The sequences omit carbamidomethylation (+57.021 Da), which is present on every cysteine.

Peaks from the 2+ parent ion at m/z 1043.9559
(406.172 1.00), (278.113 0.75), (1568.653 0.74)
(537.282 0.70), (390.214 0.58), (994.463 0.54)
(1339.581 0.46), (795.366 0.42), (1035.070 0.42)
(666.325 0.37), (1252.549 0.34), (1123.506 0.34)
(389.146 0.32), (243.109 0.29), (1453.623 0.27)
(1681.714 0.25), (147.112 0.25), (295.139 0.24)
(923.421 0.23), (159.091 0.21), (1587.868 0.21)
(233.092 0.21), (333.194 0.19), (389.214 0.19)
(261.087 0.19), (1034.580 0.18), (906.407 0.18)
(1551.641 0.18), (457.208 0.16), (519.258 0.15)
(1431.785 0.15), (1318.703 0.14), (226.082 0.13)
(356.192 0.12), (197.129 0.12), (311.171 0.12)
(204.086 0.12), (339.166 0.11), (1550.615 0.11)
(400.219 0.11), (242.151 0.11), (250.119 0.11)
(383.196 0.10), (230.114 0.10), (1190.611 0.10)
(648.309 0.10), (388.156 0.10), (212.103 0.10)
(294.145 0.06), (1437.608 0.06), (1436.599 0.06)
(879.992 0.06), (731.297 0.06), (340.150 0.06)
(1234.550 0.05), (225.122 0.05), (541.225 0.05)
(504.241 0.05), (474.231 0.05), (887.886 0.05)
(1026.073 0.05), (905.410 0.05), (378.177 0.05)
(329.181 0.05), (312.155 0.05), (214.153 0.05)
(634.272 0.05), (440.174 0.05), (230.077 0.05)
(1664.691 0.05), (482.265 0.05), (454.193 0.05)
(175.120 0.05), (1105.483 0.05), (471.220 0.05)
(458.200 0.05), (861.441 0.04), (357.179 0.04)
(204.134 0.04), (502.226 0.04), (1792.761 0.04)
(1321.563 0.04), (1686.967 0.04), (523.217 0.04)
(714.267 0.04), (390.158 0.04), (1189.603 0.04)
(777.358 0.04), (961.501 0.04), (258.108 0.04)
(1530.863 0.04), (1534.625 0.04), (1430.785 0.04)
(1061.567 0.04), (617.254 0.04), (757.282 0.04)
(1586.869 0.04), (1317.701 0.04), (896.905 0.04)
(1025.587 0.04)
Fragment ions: 406.172 = b3; 278.113 = b2; 1568.653 = y13; 537.282 = y4; 390.214 = y3; 994.463 = y8; 1339.581 = y11; 795.366 = y6; 666.325 = y5; 1252.549 = y10; 1123.506 = y9; 389.146 = b3-NH3; 243.109 = int(NQ); 1453.623 = y12; 147.112 = y1; 923.421 = y7; 159.091 = W immonium; 333.194 = y2; 261.087 = b2-NH3; 906.407 = y7-NH3; 519.258 = b4; 356.192 = int(NQI); 1550.615 = b13; 242.151 = int(QI); 250.119 = a2; 230.114 = int(QE-CO); 648.309 = y5-H2O; 1437.608 = y12-NH3 iso1; 1436.599 = y12-NH3; 731.297 = b6-NH3; 1234.550 = y10-H2O; 378.177 = a3; 214.153 = int(QI-CO); 230.077 = int(DN); 471.220 = int(NQID); 357.179 = int(QID); 502.226 = b4-NH3; 1792.761 = y15-NH3; 1321.563 = y11-H2O; 777.358 = y6-H2O; 258.108 = int(QE); 617.254 = b5-NH3
Proposed sequence: YNQIDNSEEAQEEFGWK - very strong
PTMs: none
Chemical formula: C91H127N23O34
Calculated mass: 2085.8916 Da
Matched intensity: 66%
Backbone bonds with an ion: 15 of 16
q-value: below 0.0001
Protein match: Transmembrane 9 superfamily member (DPMN_138127, A0A9D4JH00)
Residues: 324-340
Organism: Dreissena polymorpha
Precursor neutral mass: 2085.897 Da

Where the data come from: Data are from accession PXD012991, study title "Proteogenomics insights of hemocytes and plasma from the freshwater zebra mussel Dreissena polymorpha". The sample originates from Dreissena polymorpha. Proteins run briefly into SDS-PAGE, excised as a single band, trypsin digested; peptides analysed by LC-MS/MS on a Q Exactive HF. Digested with trypsin.